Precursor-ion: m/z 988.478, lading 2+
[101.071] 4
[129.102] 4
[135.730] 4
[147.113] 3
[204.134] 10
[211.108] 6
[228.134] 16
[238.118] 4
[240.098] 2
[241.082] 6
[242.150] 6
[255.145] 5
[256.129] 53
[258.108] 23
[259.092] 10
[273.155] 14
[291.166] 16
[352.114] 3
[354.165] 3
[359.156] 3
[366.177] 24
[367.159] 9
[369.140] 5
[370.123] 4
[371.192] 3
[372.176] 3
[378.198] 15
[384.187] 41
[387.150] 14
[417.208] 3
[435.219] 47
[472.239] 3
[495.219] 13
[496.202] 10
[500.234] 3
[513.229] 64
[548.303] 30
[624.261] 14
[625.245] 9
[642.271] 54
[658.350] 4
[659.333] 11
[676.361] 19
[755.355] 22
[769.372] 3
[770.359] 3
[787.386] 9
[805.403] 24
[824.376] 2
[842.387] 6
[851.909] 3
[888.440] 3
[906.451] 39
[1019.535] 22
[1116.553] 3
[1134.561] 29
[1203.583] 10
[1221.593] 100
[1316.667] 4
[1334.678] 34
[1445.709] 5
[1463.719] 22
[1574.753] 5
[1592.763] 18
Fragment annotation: 1221.59: y12+; 513.23: b4+; 642.27: b5+; 256.13: b2+; 435.22: y5+; 384.19: b3+; 906.45: y9+; 1334.68: y13+; 548.30: y6+; 1134.56: y11+; 366.18: b3-H2O+; 805.40: y8+; 258.11: QE internal; 1019.54: y10+; 1463.72: y14+; 755.36: b6+; 676.36: y7+; 1592.76: y15+; 228.13: a2+; 291.17: y3+; 378.20: y4+; 624.26: b5-H2O+; 273.16: y3-H2O+; 387.15: QEE internal; 495.22: b4-H2O+; 659.33: y7-NH3+; 1203.58: y12-H2O+; 259.09: EE internal; 496.20: b4-NH3+; 204.13: y2+; 787.39: y8-H2O+; 367.16: b3-NH3+; 625.25: b5-NH3+; 241.08: EE-H2O internal; 842.39: b7+; 242.15: LQ internal; 369.14: QEE-H2O internal; 1445.71: y14-H2O+; 1574.75: y15-H2O+; 658.35: y7-H2O+; 129.10: y1-H2O+; 101.07: immonium Q; 238.12: b2-H2O+; 1316.67: y13-H2O+; 372.18: EEI internal; 147.11: y1+; 851.91: y16-H2O++; 500.23: LQEE internal; 359.16: TEQ internal; 417.21: y5-H2O+; 1116.55: y11-H2O+; 371.19: LQE internal; 354.17: EEI-H2O internal; 472.24: LTEQ internal; 888.44: y9-H2O+; 824.38: b7-H2O+; 240.10: QE-H2O internal
Interpretation: [Formyl]-NLQEEISDLTEQLGSSGK (tentative)
Measured neutral mass: 1974.941 Da

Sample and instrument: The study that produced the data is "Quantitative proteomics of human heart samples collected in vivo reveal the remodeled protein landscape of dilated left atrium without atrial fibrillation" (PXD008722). The sample is from Homo sapiens. Recorded for this sample: material: right atrium biopsy; clinical group: mitral valve regurgitation; fraction: 9. Enzymatic digestion was performed using trypsin. Instrument = Q Exactive; fragmentation = HCD.